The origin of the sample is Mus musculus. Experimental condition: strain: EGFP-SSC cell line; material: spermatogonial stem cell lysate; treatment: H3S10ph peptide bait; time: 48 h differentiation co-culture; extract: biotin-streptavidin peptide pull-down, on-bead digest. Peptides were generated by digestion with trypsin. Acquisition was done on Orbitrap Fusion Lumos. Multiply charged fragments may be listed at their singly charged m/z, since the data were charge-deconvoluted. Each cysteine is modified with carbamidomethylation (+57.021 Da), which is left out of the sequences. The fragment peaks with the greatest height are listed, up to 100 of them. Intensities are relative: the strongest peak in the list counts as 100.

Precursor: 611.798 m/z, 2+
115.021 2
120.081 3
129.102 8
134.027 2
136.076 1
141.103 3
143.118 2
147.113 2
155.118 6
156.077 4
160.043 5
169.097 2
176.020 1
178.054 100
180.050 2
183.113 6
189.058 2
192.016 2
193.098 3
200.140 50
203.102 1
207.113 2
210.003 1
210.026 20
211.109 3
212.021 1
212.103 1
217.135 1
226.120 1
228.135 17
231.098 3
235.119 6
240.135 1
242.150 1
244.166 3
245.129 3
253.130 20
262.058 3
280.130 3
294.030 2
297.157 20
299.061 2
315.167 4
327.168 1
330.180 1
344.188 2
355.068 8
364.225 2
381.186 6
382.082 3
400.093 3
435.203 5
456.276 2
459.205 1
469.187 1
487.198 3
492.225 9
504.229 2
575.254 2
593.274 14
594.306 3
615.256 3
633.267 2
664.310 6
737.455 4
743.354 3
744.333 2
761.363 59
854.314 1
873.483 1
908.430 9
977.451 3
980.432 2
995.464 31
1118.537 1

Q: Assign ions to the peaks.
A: 147.113: y1+ +K, 435.203: y3+ +CQ, 492.225: y4+ +G, 593.274: y5+ +T, 664.310: y6+ +A, 761.363: y7+ +P, 381.186: y7++, 908.430: y8+ +F, 995.464: y9+ +S, 228.135: b2+ +NI, 315.167: b3+ +S, 129.102: y1-H2O+, 743.354: y7-H2O+, 744.333: y7-NH3+, 977.451: y9-H2O+, 211.109: b2-NH3+, 297.157: b3-H2O+, 200.140: a2+, 141.103: int. PA-CO, 169.097: int. PA, 217.135: int. FP-CO, 245.129: int. FP, 327.168: int. PATG, 487.198: int. PATGC, 615.256: int. PATGCQ, 120.081: imm(F)

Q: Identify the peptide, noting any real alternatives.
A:
- NISFPATGCQK [99%]

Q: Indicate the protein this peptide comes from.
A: Small ribosomal subunit protein eS6 (Rps6, P62754), residues 4 to 14.

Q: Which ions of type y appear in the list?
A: y1, y3, y4, y5, y6, y7, y8 and y9.

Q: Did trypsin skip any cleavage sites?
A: There are none.